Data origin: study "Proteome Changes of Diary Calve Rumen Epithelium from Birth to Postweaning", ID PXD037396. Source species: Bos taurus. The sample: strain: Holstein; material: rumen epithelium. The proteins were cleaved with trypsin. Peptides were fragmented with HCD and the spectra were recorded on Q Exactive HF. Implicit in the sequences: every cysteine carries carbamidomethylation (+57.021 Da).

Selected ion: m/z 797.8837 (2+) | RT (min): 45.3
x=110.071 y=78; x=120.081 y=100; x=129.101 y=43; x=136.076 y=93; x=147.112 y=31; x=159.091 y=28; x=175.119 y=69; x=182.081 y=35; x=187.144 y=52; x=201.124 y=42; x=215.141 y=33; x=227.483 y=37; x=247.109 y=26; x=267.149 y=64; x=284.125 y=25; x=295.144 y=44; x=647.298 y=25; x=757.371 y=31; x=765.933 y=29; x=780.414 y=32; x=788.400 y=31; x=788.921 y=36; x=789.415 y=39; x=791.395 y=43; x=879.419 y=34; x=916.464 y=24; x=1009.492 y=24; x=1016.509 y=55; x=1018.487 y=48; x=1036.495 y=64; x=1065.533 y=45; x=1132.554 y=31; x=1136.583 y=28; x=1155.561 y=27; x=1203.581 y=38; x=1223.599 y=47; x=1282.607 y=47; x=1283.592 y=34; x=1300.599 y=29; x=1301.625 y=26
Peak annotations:
182.081: y1 +Y
791.395: b7
1036.495: b10 +SGT
1300.599: b12 +YT
1018.487: b10-H2O
1282.607: b12-H2O
1283.592: b12-NH3
120.081: imm F
136.076: imm Y
Plausible peptides:
  KLEFDSASGTYTLY (0.85)
  none of these (0.15)
Molecular formula: C73H107N15O25
Calculated mass: 1593.7563 Da
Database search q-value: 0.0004
Protein match: Dolichyl-diphosphooligosaccharide--protein glycosyltransferase subunit 2 (RPN2, Q3SZI6)
Location: 469-482
Species: Bos taurus